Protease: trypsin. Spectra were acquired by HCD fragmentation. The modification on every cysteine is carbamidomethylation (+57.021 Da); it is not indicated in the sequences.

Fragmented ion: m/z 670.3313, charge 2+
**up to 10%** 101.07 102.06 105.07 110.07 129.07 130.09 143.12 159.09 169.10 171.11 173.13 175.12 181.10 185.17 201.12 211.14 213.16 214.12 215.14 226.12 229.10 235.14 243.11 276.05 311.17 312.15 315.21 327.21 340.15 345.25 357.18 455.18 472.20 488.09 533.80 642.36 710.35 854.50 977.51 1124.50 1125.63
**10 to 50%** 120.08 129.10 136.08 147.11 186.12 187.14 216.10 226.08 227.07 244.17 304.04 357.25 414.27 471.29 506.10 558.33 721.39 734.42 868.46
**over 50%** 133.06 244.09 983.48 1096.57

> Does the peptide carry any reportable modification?
No modifications to list.

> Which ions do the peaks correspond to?
147.11 [y1+ +K] | 357.25 [y3+ +PL] | 414.27 [y4+ +G] | 471.29 [y5+ +G] | 558.33 [y6+ +S] | 721.39 [y7+ +Y] | 868.46 [y8+ +F] | 983.48 [y9+ +D] | 1096.57 [y10+ +L] | 244.09 [b2+ +DQ] | 357.18 [b3+ +L] | 472.20 [b4+ +D] | 129.10 [y1-H2O+] | 130.09 [y1-NH3+] | 226.08 [b2-H2O+] | 227.07 [b2-NH3+] | 340.15 [b3-NH3+] | 455.18 [b4-NH3+] | 216.10 [a2+] | 211.14 [PL internal] | 101.07 [Imm-Q] | 120.08 [Imm-F] | 136.08 [Imm-Y]

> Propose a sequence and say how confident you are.
DQLDFYSGGPLK
Reliability: 99%